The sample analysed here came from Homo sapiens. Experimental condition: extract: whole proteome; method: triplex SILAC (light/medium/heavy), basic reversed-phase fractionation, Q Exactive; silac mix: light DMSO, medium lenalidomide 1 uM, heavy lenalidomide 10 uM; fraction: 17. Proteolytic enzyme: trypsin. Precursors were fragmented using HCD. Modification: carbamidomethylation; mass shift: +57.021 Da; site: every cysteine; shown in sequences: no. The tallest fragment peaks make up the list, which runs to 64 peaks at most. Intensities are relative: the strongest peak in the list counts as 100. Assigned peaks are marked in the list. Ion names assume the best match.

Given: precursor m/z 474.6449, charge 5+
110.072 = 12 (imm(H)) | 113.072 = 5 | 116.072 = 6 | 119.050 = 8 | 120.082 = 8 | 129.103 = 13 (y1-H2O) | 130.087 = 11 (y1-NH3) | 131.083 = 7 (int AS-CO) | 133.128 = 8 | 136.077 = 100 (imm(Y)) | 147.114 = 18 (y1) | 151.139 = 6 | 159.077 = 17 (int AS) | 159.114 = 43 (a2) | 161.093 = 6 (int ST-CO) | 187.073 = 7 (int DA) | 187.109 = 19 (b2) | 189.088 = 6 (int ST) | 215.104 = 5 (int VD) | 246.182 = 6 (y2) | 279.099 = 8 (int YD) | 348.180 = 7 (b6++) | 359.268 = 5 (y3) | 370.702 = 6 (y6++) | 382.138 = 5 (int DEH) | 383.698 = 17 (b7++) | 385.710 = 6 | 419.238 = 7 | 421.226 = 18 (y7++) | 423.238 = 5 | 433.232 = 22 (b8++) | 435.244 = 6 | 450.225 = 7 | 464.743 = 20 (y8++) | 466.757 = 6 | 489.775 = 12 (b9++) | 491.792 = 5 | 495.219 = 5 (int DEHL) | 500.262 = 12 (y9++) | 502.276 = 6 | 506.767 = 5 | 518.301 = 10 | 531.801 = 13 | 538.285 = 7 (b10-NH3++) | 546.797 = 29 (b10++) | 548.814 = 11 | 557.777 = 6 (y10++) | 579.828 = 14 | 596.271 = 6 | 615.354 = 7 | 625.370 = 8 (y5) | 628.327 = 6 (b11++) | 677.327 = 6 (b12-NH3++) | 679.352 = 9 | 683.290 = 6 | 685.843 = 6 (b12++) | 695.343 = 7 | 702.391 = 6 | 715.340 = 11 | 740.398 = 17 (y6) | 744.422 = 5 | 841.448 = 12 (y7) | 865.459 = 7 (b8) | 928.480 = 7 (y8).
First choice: SVDKQHAVINYDASTDEHLVK [almost certain]
Mods: none | Elemental formula: C102H161N29O36 | Calculated monoisotopic mass: 2368.1659 Da | Mass error: +9.4 ppm | Explained intensity: 72% | Order taken from the database: S1-V2, D3-H6, E17-H18